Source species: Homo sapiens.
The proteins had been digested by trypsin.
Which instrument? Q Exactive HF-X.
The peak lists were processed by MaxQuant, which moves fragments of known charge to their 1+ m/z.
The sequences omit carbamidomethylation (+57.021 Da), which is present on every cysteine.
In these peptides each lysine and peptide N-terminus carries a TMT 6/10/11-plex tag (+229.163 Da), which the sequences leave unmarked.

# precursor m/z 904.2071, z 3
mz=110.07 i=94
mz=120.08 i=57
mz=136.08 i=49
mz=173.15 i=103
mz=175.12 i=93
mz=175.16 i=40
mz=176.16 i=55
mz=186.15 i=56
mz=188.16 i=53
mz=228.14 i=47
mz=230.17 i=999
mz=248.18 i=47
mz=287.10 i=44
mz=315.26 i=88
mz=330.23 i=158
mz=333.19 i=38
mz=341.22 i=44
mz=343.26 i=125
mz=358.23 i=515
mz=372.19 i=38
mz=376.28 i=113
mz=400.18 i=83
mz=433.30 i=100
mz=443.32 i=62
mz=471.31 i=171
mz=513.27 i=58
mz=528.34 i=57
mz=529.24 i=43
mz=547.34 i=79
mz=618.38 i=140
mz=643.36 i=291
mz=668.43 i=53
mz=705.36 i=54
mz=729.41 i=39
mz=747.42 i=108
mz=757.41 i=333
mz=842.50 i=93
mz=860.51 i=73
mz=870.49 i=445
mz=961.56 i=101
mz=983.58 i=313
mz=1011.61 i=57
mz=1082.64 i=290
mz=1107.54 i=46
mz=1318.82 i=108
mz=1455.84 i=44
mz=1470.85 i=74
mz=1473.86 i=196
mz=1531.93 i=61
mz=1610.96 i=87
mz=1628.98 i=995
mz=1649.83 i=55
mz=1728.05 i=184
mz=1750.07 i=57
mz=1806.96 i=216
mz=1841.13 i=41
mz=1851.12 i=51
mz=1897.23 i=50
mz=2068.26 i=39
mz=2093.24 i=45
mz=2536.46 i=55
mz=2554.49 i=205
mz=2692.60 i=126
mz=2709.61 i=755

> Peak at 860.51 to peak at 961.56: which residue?
The spacing of 101.05 matches threonine (T), whose residue mass is 101.05.

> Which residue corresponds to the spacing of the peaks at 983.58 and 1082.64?
Gap 99.06: valine (V), residue mass 99.07.

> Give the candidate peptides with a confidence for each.
QIGDNLIVPGGVKTIEANGK
Confidence: 99%

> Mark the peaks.
* 228.14 = NL internal
* 230.17 = tag ion
* 287.10 = GDN internal
* 330.23 = a1
* 341.22 = NLI internal
* 358.23 = b1
* 376.28 = y1
* 400.18 = IGDN internal
* 433.30 = y2
* 443.32 = a2
* 471.31 = b2
* 528.34 = b3
* 547.34 = y3
* 618.38 = y4
* 643.36 = b4
* 668.43 = PGGVK internal
* 729.41 = y5-H2O
* 747.42 = y5
* 757.41 = b5
* 842.50 = y6-H2O
* 860.51 = y6
* 870.49 = b6
* 961.56 = y7
* 983.58 = b7
* 1082.64 = b8
* 1318.82 = y8
* 1531.93 = y11
* 1610.96 = y12-H2O
* 1628.98 = y12
* 1728.05 = y13
* 1750.07 = b13
* 1841.13 = y14
* 1851.12 = b14
* 2068.26 = y16
* 2093.24 = b16

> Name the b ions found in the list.
b1, b2, b3, b4, b5, b6, b7, b8, b13, b14 and b16.